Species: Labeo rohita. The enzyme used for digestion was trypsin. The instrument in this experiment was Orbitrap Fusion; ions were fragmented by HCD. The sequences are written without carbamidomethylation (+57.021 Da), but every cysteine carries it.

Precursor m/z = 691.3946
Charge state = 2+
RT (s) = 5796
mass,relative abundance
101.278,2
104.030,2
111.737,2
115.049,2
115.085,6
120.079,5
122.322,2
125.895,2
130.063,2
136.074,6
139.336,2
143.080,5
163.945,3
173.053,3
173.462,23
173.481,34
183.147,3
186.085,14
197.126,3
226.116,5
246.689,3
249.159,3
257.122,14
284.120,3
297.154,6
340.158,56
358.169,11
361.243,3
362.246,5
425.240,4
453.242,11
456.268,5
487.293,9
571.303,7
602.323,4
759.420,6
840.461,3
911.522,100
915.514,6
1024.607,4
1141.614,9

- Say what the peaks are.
  487.293 is y4; 602.323 is y5; 911.522 is y8; 456.268 is y8^2+; 1024.607 is y9; 115.049 is b1; 186.085 is b2; 257.122 is b3; 358.169 is b4; 340.158 is b4-H2O; 453.242 is b5-H2O; 115.085 is int(AA-CO); 143.080 is int(AA); 197.126 is int(PV)

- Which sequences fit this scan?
  - [+43.0058]-AAATIPVLDLAQR | probable, 90%

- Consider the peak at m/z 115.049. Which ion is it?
  m/z 115.049 is labelled b1, which refers to the first residue (A), charge 1+.

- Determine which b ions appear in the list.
  b1, b2, b3 and b4.

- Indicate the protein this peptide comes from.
  NADH dehydrogenase [ubiquinone] flavoprotein 2, mitochondrial (ROHU_021711, A0A498N051), residues 50 to 62.